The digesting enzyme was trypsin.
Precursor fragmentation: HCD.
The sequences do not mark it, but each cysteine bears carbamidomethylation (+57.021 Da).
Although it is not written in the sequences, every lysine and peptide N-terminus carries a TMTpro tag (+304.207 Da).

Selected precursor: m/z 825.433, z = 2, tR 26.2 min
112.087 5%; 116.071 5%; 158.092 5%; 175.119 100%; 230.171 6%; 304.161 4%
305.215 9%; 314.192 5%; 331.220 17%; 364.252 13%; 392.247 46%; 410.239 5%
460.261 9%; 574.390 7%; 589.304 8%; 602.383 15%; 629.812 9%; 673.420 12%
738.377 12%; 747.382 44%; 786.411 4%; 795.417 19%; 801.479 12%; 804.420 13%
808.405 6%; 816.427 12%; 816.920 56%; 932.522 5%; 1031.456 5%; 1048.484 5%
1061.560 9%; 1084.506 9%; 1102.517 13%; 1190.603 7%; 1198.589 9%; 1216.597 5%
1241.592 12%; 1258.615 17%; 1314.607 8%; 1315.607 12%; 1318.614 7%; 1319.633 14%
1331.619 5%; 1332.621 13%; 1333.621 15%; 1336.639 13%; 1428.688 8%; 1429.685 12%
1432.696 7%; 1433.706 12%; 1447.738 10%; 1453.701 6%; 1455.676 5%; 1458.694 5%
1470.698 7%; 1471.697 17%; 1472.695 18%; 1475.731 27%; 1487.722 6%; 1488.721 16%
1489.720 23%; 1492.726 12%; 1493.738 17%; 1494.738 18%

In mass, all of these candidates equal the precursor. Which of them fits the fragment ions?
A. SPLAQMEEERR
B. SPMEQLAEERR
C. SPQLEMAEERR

Answer: A

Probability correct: 0.99
Annotated peaks: 112.087 [imm(R-NH3)], 158.092 [y1-NH3], 175.119 [y1], 305.215 [intact tag], 314.192 [y2-NH3], 331.220 [y2], 364.252 [a1], 392.247 [b1], 410.239 [internal PLAQ], 460.261 [y3], 574.390 [a3], 589.304 [y4], 602.383 [b3], 629.812 [y10 2+], 673.420 [b4], 738.377 [b10 2+], 801.479 [b5], 816.427 [precursor-H2O 2+], 816.920 [precursor-NH3 2+], 932.522 [b6], 1031.456 [y8-NH3], 1048.484 [y8], 1061.560 [b7], 1190.603 [b8], 1241.592 [y10-NH3], 1258.615 [y10], 1319.633 [b9], 1475.731 [b10]